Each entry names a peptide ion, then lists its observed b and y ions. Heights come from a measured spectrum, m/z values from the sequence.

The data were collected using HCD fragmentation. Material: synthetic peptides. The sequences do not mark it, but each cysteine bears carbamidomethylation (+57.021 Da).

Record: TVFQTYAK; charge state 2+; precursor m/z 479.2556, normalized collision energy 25
pk 147.113 0.020 y1
pk 201.123 0.300 b2
pk 218.150 0.020 y2
pk 348.192 0.010 b3
pk 379.198 0.120 y6(2+)
pk 381.213 0.020 y3
pk 428.732 0.010 y7(2+)
pk 482.261 0.070 y4
pk 610.320 0.070 y5
pk 740.361 0.010 b6
pk 757.388 1.000 y6
pk 856.456 0.020 y7

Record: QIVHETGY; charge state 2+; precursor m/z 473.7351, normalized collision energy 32
pk 182.081 1.000 y1
pk 239.103 0.458 y2
pk 242.150 0.398 b2
pk 340.150 0.060 y3
pk 341.218 0.036 b3
pk 469.193 0.048 y4
pk 478.277 0.181 b4
pk 606.252 0.398 y5
pk 705.320 0.313 y6
pk 708.367 0.145 b6
pk 765.389 0.205 b7

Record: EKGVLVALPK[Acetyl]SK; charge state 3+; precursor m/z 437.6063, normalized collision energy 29
pk 147.113 0.020 y1
pk 234.145 0.030 y2
pk 251.155 0.220 y4(2+)
pk 258.145 0.050 b2
pk 307.697 0.030 y5(2+)
pk 404.250 0.090 y3
pk 414.235 0.030 b4
pk 501.303 1.000 y4
pk 527.319 0.100 b5
pk 614.387 0.090 y5
pk 626.387 0.070 b6
pk 685.424 0.150 y6
pk 697.424 0.230 b7
pk 784.493 0.020 y7

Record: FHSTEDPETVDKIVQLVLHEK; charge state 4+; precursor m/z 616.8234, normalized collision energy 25
pk 285.135 0.205 b2
pk 313.187 0.026 y5(2+)
pk 359.146 0.051 b6(2+)
pk 369.729 0.026 y6(2+)
pk 402.924 0.026 y10(3+)
pk 407.672 0.103 b7(2+)
pk 413.214 0.051 y3
pk 472.193 0.154 b8(2+)
pk 507.971 0.154 y13(3+)
pk 522.717 0.077 b9(2+)
pk 526.298 0.179 y4
pk 583.337 0.897 y15(3+)
pk 602.257 0.026 b5
pk 621.679 0.051 y16(3+)
pk 625.367 0.179 y5
pk 661.396 0.205 y11(2+)
pk 710.930 0.359 y12(2+)
pk 717.284 0.590 b6
pk 727.386 0.308 y19(3+)
pk 738.451 0.179 y6
pk 750.354 0.128 b13(2+)
pk 761.454 1.000 y13(2+)
pk 799.888 0.154 b14(2+)
pk 814.337 0.026 b7
pk 825.975 0.179 y14(2+)
pk 863.918 0.179 b15(2+)
pk 866.509 0.026 y7
pk 874.501 0.154 y15(2+)
pk 920.460 0.154 b16(2+)
pk 943.379 0.154 b8
pk 996.536 0.051 y17(2+)

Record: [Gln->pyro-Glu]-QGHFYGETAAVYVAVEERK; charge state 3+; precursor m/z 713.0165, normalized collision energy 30
pk 147.113 0.130 y1
pk 303.214 0.080 y2
pk 306.120 0.220 b3
pk 330.687 0.040 y5(2+)
pk 366.206 0.080 y6(2+)
pk 415.740 0.120 y7(2+)
pk 432.257 0.140 y3
pk 452.185 0.080 b8(2+)
pk 453.188 0.180 b4
pk 487.704 0.130 b9(2+)
pk 497.272 0.170 y8(2+)
pk 523.222 0.250 b10(2+)
pk 546.806 0.070 y9(2+)
pk 561.299 0.210 y4
pk 572.757 0.170 b11(2+)
pk 582.325 0.080 y10(2+)
pk 616.251 0.140 b5
pk 617.843 0.020 y11(2+)
pk 654.288 0.110 b12(2+)
pk 660.367 0.410 y5
pk 668.367 0.060 y12(2+)
pk 673.273 0.060 b6
pk 731.405 1.000 y6
pk 761.399 0.190 y14(2+)
pk 802.315 0.110 b7
pk 830.473 0.550 y7
pk 842.931 0.150 y15(2+)
pk 903.363 0.120 b8
pk 916.465 0.080 y16(2+)
pk 974.400 0.260 b9
pk 993.536 0.570 y8
pk 1045.437 0.600 b10
pk 1092.605 0.110 y9
pk 1144.506 0.360 b11
pk 1163.642 0.070 y10
pk 1307.569 0.100 b12

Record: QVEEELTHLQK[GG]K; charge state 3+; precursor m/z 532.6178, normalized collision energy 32
pk 147.113 0.170 y1
pk 228.134 0.090 b2
pk 315.700 0.010 y4(2+)
pk 357.177 0.020 b3
pk 384.230 0.450 y5(2+)
pk 389.251 0.270 y2
pk 434.754 0.540 y6(2+)
pk 491.296 0.480 y7(2+)
pk 517.309 0.280 y3
pk 555.817 0.560 y8(2+)
pk 604.301 0.020 b10(2+)
pk 620.338 0.660 y9(2+)
pk 630.393 0.590 y4
pk 684.859 1.000 y10(2+)
pk 725.370 0.060 b11(2+)
pk 734.394 0.160 y11(2+)
pk 767.452 0.370 y5
pk 868.500 0.280 y6
pk 1110.627 0.040 y8

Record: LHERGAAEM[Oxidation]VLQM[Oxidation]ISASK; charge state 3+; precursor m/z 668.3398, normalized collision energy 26
pk 147.113 0.076 y1
pk 234.145 0.076 y2
pk 251.150 0.113 b2
pk 305.182 0.076 y3
pk 368.198 0.038 b7(2+)
pk 390.700 0.057 y7(2+)
pk 392.214 0.151 y4
pk 432.720 0.170 b8(2+)
pk 447.242 0.113 y8(2+)
pk 496.776 0.019 y9(2+)
pk 505.298 0.076 y5
pk 506.237 1.000 b9(2+)
pk 555.772 0.717 b10(2+)
pk 570.294 0.057 y10(2+)
pk 612.314 0.226 b11(2+)
pk 652.333 0.170 y6
pk 664.353 0.038 b6
pk 676.343 0.151 b12(2+)
pk 735.390 0.094 b7
pk 749.861 0.189 b13(2+)
pk 780.392 0.509 y7
pk 806.403 0.094 b14(2+)
pk 812.413 0.019 y15(2+)
pk 849.919 0.038 b15(2+)
pk 864.432 0.113 b8
pk 876.935 0.302 y16(2+)
pk 885.437 0.076 b16(2+)
pk 893.476 0.434 y8
pk 928.953 0.019 b17(2+)
pk 945.464 0.038 y17(2+)
pk 992.544 0.189 y9
pk 1011.468 0.113 b9
pk 1110.536 0.132 b10
pk 1139.580 0.019 y10
pk 1223.620 0.057 b11

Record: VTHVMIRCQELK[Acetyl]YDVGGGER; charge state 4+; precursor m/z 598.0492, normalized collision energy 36
pk 175.119 0.120 y1
pk 181.095 0.010 y3(2+)
pk 201.123 0.020 b2
pk 304.162 0.020 y2
pk 338.182 0.230 b3
pk 361.183 0.050 y3
pk 418.204 0.160 y4
pk 437.251 0.120 b4
pk 475.226 1.000 y5
pk 563.286 0.060 b9(2+)
pk 568.291 0.060 b5
pk 574.294 0.280 y6
pk 627.808 0.370 b10(2+)
pk 681.375 0.030 b6
pk 684.350 0.190 b11(2+)
pk 689.321 0.200 y7
pk 769.403 0.120 b12(2+)
pk 852.385 0.120 y8
pk 1254.608 0.060 b10
pk 1367.692 0.060 b11

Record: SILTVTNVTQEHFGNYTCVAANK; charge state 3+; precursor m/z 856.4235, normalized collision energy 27
pk 147.113 0.131 y1
pk 201.123 0.672 b2
pk 261.156 0.115 y2
pk 314.207 0.213 b3
pk 332.193 0.098 y3
pk 403.230 0.164 y4
pk 415.255 0.180 b4
pk 514.324 0.066 b5
pk 763.377 0.082 y7
pk 870.394 0.377 y15(2+)
pk 919.928 0.164 y16(2+)
pk 926.440 0.131 y8
pk 976.950 0.361 y17(2+)
pk 1027.473 1.000 y18(2+)
pk 1077.008 0.443 y19(2+)
pk 1097.504 0.115 y10
pk 1127.531 0.672 y20(2+)
pk 1184.073 0.492 y21(2+)
pk 1381.632 0.098 y12
pk 1510.674 0.066 y13

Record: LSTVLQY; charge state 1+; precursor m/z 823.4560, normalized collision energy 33
pk 182.081 0.102 y1
pk 201.123 0.408 b2
pk 302.171 0.510 b3
pk 310.140 0.490 y2
pk 401.239 1.000 b4
pk 423.224 0.245 y3
pk 514.324 0.224 b5
pk 642.382 0.082 b6

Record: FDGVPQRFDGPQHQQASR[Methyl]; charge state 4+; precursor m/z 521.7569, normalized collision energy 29
pk 189.135 0.010 y1
pk 263.103 0.130 b2
pk 320.124 0.160 b3
pk 347.204 0.020 y3
pk 370.694 0.060 y6(2+)
pk 419.193 0.020 b4
pk 475.262 0.050 y4
pk 483.249 0.010 y8(2+)
pk 511.760 0.190 y9(2+)
pk 555.945 1.000 y14(3+)
pk 588.968 0.020 y15(3+)
pk 603.321 0.080 y5
pk 607.975 0.380 y16(3+)
pk 644.304 0.070 b6
pk 646.317 0.280 y17(3+)
pk 740.380 0.050 y6
pk 800.405 0.040 b7
pk 833.414 0.150 y14(2+)

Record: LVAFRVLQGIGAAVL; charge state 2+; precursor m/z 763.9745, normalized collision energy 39
pk 132.102 0.120 y1
pk 213.160 0.560 b2
pk 231.170 0.270 y2
pk 284.197 0.180 b3
pk 302.207 0.010 y3
pk 431.265 0.030 b4
pk 464.292 0.030 b8(2+)
pk 492.803 0.150 b9(2+)
pk 577.856 0.040 b11(2+)
pk 587.366 0.310 b5
pk 613.374 0.010 b12(2+)
pk 686.435 0.140 b6
pk 698.427 0.010 b14(2+)
pk 799.519 0.220 b7
pk 927.577 0.280 b8
pk 940.583 0.020 y10
pk 984.599 1.000 b9
pk 1096.684 0.020 y11
pk 1097.683 0.110 b10
pk 1154.704 0.240 b11
pk 1225.742 0.150 b12
pk 1243.752 0.020 y12
pk 1296.779 0.150 b13
pk 1314.789 0.050 y13

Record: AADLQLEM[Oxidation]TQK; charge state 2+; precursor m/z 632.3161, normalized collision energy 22
pk 143.081 0.152 b2
pk 147.113 0.152 y1
pk 258.108 0.674 b3
pk 275.171 0.065 y2
pk 371.193 0.391 b4
pk 376.219 0.174 y3
pk 447.223 0.109 y7(2+)
pk 499.251 0.348 b5
pk 503.766 0.174 y8(2+)
pk 523.254 0.217 y4
pk 561.279 0.217 y9(2+)
pk 596.798 0.065 y10(2+)
pk 612.335 0.239 b6
pk 652.297 0.652 y5
pk 741.378 0.087 b7
pk 765.381 1.000 y6
pk 888.413 0.065 b8
pk 893.440 0.783 y7
pk 989.461 0.043 b9
pk 1006.524 0.152 y8
pk 1117.519 0.065 b10
pk 1121.551 0.174 y9

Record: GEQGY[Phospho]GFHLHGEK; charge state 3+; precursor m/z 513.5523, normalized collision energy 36
pk 147.113 0.700 y1
pk 187.071 0.800 b2
pk 276.155 0.080 y2
pk 333.177 1.000 y3
pk 360.693 0.190 y6(2+)
pk 434.227 0.070 y7(2+)
pk 462.738 0.470 y8(2+)
pk 470.236 0.950 y4
pk 583.320 0.530 y5
pk 584.253 0.150 y9(2+)
pk 612.763 0.780 y10(2+)
pk 720.379 0.490 y6
pk 867.447 0.070 y7
pk 924.469 0.200 y8